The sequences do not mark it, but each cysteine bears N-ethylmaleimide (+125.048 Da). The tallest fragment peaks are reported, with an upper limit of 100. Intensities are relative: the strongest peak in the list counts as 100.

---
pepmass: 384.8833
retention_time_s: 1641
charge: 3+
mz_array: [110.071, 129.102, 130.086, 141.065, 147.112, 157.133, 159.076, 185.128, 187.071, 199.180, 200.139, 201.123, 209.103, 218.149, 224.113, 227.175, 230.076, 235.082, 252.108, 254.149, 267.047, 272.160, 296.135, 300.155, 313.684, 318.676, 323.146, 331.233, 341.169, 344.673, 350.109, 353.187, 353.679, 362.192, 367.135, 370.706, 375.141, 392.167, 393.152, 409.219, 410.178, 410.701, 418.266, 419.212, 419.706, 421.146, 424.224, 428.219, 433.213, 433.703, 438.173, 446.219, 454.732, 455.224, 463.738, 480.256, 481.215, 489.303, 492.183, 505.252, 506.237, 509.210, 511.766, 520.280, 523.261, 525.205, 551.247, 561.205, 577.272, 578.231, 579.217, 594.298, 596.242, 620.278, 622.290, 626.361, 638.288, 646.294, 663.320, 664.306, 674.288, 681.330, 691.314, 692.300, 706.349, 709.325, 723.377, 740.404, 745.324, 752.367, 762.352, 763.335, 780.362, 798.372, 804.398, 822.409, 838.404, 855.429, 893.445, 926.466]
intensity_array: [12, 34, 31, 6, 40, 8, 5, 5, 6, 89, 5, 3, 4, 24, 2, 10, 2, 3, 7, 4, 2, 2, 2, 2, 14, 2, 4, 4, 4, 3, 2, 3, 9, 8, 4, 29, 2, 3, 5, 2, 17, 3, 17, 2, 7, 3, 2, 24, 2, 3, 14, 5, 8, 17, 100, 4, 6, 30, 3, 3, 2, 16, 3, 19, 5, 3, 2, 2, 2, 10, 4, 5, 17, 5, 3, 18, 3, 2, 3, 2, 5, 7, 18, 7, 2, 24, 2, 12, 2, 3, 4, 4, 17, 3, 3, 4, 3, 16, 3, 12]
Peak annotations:
m/z 147.112: y1
m/z 218.149: y2
m/z 331.233: y3
m/z 418.266: y4
m/z 489.303: y5
m/z 626.361: y6
m/z 313.684: y6 2+
m/z 740.404: y7
m/z 370.706: y7 2+
m/z 855.429: y8
m/z 428.219: y8 2+
m/z 926.466: y9
m/z 463.738: y9 2+
m/z 520.280: y10 2+
m/z 227.175: b2
m/z 822.409: b8
m/z 129.102: y1-H2O
m/z 130.086: y1-NH3
m/z 200.139: y2-H2O
m/z 201.123: y2-NH3
m/z 723.377: y7-NH3
m/z 362.192: y7-NH3 2+
m/z 838.404: y8-NH3
m/z 419.212: y8-H2O 2+
m/z 419.706: y8-NH3 2+
m/z 454.732: y9-H2O 2+
m/z 455.224: y9-NH3 2+
m/z 511.766: y10-NH3 2+
m/z 804.398: b8-H2O
m/z 199.180: a2
m/z 141.065: internal AS-H2O
m/z 157.133: internal IA-CO
m/z 159.076: internal AS
m/z 185.128: internal IA
m/z 187.071: internal AD
m/z 209.103: internal HA
m/z 224.113: internal NH-CO
m/z 230.076: internal DN
m/z 252.108: internal NH
m/z 254.149: internal ASL-H2O
m/z 272.160: internal ASL
m/z 296.135: internal HAS
m/z 300.155: internal IAD
m/z 323.146: internal NHA
m/z 367.135: internal DNH
m/z 409.219: internal HASL
m/z 410.178: internal NHAS
m/z 438.173: internal ADNH
m/z 110.071: immonium H
Peptide candidates:
#1 LIADNHASLAK [very high, 99%]
Elemental formula: C50H85N15O16 | Backbone bonds with an ion: 10 of 10 | Order taken from the database: none

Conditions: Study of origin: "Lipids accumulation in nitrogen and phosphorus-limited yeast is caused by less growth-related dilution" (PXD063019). Organisms in this study: Yarrowia lipolytica and Rhodotorula toruloides. Experimental condition: strain: IFO0880; material: cells; method: label-free data-dependent acquisition, Orbitrap Fusion Lumos. The protease used was trypsin. Ions fragmented via HCD.